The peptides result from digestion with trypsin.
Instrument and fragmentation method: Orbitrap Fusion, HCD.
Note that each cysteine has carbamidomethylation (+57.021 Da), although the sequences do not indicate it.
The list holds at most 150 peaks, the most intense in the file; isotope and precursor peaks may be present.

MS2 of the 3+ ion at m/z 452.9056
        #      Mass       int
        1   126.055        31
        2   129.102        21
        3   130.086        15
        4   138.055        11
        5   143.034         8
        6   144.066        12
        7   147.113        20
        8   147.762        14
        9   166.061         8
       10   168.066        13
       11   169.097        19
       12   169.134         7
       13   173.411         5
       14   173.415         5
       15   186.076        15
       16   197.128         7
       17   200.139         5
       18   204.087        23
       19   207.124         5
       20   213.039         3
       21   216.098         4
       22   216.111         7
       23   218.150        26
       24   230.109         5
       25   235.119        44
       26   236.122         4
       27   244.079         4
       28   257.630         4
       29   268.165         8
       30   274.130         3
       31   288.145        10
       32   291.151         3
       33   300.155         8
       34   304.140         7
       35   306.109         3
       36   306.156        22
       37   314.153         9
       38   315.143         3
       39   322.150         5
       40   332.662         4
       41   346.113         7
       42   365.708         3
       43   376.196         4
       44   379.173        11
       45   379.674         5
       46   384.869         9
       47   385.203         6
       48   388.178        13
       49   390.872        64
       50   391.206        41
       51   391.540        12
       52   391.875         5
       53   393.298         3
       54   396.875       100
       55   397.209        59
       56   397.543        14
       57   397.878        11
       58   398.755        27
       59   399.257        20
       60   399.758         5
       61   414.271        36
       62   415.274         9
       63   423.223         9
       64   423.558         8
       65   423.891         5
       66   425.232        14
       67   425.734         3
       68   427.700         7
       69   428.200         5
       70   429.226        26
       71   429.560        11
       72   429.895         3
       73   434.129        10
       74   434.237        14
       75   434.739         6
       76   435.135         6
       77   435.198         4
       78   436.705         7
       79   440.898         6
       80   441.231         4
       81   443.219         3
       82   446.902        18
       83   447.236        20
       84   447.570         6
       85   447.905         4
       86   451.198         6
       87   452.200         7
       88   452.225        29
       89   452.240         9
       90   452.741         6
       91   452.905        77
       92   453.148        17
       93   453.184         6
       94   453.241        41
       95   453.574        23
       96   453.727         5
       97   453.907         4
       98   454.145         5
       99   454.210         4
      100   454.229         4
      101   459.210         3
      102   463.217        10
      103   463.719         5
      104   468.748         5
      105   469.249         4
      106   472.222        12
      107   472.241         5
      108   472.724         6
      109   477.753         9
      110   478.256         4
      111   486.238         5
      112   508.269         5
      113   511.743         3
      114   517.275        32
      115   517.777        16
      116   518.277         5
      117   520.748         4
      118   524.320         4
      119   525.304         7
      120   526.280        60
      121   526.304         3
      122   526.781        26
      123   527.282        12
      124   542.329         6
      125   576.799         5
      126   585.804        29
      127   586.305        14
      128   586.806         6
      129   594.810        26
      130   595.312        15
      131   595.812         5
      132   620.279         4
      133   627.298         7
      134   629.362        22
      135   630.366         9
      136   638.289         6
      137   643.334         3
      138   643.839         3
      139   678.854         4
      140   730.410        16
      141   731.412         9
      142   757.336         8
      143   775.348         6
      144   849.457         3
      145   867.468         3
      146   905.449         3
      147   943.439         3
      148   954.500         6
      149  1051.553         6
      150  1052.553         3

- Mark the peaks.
  m/z 147.11: y1 +K
m/z 218.15: y2 +A
m/z 414.27: y4 +PV
m/z 542.33: y5 +Q
m/z 629.36: y6 +S
m/z 730.41: y7 +T
m/z 365.71: y7^2
m/z 867.47: y8 +H
m/z 434.24: y8^2
m/z 954.50: y9 +S
m/z 477.75: y9^2
m/z 1051.55: y10 +P
m/z 526.28: y10^2
m/z 594.81: y11^2 +H
m/z 396.88: y11^3
m/z 643.33: y12^2 +P
m/z 429.23: y12^3
m/z 169.10: b2 +AP
m/z 306.16: b3 +H
m/z 627.30: b6 +PSH
m/z 314.15: b6^2
m/z 943.44: b9 +TSQ
m/z 472.22: b9^2
m/z 520.75: b10^2 +P
m/z 129.10: y1-18
m/z 130.09: y1-17
m/z 200.14: y2-18
m/z 525.30: y5-17
m/z 849.46: y8-18
m/z 425.23: y8-18^2
m/z 468.75: y9-18^2
m/z 517.28: y10-18^2
m/z 585.80: y11-18^2
m/z 288.15: b3-18
m/z 463.22: b9-18^2
m/z 511.74: b10-18^2
m/z 446.90: precursor-18^3
m/z 452.91: precursor^3
m/z 678.85: precursor^2
m/z 169.13: PV-28 internal
m/z 197.13: PV internal
m/z 207.12: PH-28 internal
m/z 216.10: SQ internal
m/z 235.12: PH internal
m/z 268.17: PVA internal
m/z 304.14: HPS-18 internal
m/z 322.15: HPS internal
m/z 459.21: HPSH internal
m/z 638.29: PSHTSQ internal
m/z 236.12: PH internal 13C
m/z 397.21: y11^3 13C
m/z 397.54: y11^3 13C2
m/z 397.88: y11^3 13C3
m/z 415.27: y4 13C
m/z 425.73: y8-18^2 13C
m/z 429.56: y12^3 13C
m/z 429.90: y12^3 13C2
m/z 434.74: y8^2 13C
m/z 447.24: precursor-18^3 13C
m/z 447.57: precursor-18^3 13C2
m/z 447.91: precursor-18^3 13C3
m/z 453.24: precursor^3 13C
m/z 453.57: precursor^3 13C2
m/z 453.91: precursor^3 13C3
m/z 463.72: b9-18^2 13C
m/z 469.25: y9-18^2 13C
m/z 472.72: b9^2 13C
m/z 478.26: y9^2 13C
m/z 517.78: y10-18^2 13C
m/z 518.28: y10-18^2 13C2
m/z 526.30: y5-17 13C
m/z 526.78: y10^2 13C
m/z 527.28: y10^2 13C2
m/z 586.31: y11-18^2 13C
m/z 586.81: y11-18^2 13C2
m/z 595.31: y11^2 13C
m/z 595.81: y11^2 13C2
m/z 630.37: y6 13C
m/z 643.84: y12^2 13C
m/z 731.41: y7 13C
m/z 1052.55: y10 13C

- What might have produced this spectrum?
  APHPSHTSQPVAK 0.99